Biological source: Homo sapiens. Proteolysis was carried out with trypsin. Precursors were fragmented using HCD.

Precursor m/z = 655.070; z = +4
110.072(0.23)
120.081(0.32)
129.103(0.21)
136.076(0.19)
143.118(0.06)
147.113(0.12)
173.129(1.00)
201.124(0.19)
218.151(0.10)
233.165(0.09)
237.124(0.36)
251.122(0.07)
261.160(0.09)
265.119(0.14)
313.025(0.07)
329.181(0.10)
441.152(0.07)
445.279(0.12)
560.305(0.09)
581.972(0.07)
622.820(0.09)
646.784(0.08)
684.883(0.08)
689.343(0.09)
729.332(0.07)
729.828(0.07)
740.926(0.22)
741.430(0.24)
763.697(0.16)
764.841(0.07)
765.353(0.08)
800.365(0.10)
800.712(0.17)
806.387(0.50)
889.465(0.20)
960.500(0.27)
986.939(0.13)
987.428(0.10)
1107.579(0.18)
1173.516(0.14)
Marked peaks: y1+ at 147.113 | y2+ at 218.151 | y4+ at 445.279 | y5+ at 560.305 | y6+ at 689.343 | y8+ at 889.465 | y9+ at 960.500 | y10+ at 1107.579 | y11++ at 622.820 | y19+++ at 763.697 | y20+++ at 806.387 | b2+ at 201.124 | b3+ at 329.181 | b20+++ at 800.712 | y1-H2O+ at 129.103 | a2+ at 173.129 | int YT-CO at 237.124 | int YT at 265.119 | H immonium at 110.072 | F immonium at 120.081 | Y immonium at 136.076
Leading candidate: SIQMMRQYTSFHFASLEDVQAK
Estimated confidence: confident, 99%
PTMs: none
Chemical formula: C115H177N31O35S2
Theoretical neutral mass: 2616.2465 Da
Cleavages seen: 11 of 21
Precursor neutral mass: 2616.251 Da
Residues the ladder does not order: S1-I2, M4-F11, S15-L16, V19-Q20